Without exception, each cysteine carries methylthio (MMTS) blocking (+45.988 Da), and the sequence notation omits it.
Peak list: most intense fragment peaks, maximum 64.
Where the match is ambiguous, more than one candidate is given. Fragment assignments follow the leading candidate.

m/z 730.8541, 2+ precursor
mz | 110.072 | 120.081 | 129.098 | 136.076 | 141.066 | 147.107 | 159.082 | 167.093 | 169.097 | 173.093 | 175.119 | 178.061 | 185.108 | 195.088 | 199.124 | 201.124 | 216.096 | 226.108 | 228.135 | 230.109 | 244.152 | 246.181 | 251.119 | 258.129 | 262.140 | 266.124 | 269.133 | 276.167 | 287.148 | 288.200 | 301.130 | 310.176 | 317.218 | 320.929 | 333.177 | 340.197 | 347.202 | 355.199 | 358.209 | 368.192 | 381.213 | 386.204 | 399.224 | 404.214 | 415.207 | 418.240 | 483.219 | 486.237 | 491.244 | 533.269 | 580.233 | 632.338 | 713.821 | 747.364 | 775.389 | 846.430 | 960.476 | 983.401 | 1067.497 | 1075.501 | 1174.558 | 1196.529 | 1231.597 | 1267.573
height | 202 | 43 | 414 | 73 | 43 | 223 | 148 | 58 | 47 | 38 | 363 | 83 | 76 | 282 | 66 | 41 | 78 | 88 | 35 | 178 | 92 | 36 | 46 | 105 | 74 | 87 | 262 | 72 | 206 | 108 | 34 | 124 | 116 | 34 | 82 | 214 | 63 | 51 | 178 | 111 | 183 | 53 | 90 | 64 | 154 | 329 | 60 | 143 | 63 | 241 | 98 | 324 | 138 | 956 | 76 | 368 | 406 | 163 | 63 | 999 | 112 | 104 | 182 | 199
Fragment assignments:
internal-AT 173.093
y1 175.119
internal-GTG 216.096
y2 276.167
y3 347.202
a5 358.209
b5-H2O 368.192
b5 386.204
y8-NH3²⁺ 415.207
y4 418.240
b6-H2O 483.219
y5 533.269
y6 632.338
y7 747.364
y8 846.430
y9 960.476
y10 1075.501
y11 1174.558
y12 1231.597
First choice: AGTGVDNVDVDAATR
Assignment confidence: 99%
Mods: none
Theoretical neutral mass: 1459.6903 Da
Explained intensity: 50%
Cleavages seen: 12 of 14
Protein's organism: Gallus gallus

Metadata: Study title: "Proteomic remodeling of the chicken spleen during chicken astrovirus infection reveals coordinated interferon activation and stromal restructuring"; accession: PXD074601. The sample originates from Gallus gallus. The protease used was trypsin. Spectra were acquired on Q Exactive.